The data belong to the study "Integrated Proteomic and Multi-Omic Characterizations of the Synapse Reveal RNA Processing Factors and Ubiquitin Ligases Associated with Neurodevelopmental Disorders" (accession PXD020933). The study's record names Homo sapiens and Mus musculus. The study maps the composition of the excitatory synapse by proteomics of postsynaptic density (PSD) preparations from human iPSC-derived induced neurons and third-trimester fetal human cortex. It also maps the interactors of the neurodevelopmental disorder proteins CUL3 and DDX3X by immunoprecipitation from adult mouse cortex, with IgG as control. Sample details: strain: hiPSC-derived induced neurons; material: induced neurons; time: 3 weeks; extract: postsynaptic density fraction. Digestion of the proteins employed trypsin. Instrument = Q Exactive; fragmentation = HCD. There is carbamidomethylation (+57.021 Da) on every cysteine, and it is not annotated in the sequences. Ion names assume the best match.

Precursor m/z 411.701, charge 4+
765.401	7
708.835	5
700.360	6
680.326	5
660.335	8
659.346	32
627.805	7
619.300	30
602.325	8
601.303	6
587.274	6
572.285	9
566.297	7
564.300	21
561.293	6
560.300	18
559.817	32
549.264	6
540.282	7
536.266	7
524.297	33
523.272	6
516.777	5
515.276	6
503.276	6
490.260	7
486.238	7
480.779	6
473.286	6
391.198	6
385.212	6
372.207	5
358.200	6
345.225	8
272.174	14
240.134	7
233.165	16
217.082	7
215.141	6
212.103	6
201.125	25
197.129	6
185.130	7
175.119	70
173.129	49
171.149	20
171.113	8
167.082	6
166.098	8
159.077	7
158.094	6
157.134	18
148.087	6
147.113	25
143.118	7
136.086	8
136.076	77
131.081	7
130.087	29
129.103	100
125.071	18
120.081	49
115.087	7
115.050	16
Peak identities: y1 175.119; y4 587.274; y5 700.360; y9^2 572.285; y11^2 680.326; y12^2 708.835; b2 171.113; y1-NH3 158.094; y4-CH4SO 523.272; y6-CH4SO 765.401; y9-CH4SO^2 540.282; y10-H2O^2 627.805; a2 143.118
Proposed sequence: LGGGSEDAKEIM(+15.99)QHR, 0.90
Mods: oxidation on M12
Chemical formula: C66H110N22O25S
Theoretical neutral mass: 1642.7733 Da
Explained intensity: 15%
Cleavages seen: 7 of 14
Measured neutral mass: 1642.775 Da
Order not shown by the fragments: L1-G2, S5-E6, D7-E10, M12-H14